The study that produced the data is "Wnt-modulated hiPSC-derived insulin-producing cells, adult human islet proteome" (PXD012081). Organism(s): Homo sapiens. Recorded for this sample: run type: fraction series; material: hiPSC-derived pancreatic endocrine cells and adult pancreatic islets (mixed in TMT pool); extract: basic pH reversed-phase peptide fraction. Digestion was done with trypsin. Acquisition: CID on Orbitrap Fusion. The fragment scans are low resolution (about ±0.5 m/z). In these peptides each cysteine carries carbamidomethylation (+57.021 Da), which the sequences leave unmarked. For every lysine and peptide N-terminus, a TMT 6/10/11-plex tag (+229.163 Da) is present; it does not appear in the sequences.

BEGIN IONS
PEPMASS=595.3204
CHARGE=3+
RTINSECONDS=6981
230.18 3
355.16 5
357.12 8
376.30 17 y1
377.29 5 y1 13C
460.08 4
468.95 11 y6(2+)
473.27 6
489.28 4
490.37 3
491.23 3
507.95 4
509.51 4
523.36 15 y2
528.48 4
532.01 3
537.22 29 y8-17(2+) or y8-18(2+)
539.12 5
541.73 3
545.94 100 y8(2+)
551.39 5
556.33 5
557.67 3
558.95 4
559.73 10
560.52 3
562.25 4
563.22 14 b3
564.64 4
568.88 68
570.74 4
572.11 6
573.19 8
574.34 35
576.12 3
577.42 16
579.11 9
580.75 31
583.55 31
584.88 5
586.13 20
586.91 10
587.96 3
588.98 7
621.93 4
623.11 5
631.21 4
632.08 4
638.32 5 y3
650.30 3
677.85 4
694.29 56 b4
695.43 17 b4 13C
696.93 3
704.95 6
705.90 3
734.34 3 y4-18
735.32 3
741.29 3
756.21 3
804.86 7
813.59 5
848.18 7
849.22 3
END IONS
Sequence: YGLMPGPSNDFK
Chance of being right: 99%
Mods: only the fixed ones
Molecular formula: C76[13C]8H128N16[15N]2O22S
Monoisotopic mass: 1782.9380 Da
Mass error: +0.7 ppm
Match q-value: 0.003
From protein: Zinc finger and BTB domain-containing protein 10 (ZBTB10, Q96DT7)
Position in protein: 661-672
Species: Homo sapiens
Precursor neutral mass: 1782.939 Da
Stretches of unproven order: Y1-L3, P5-G6, P7-N9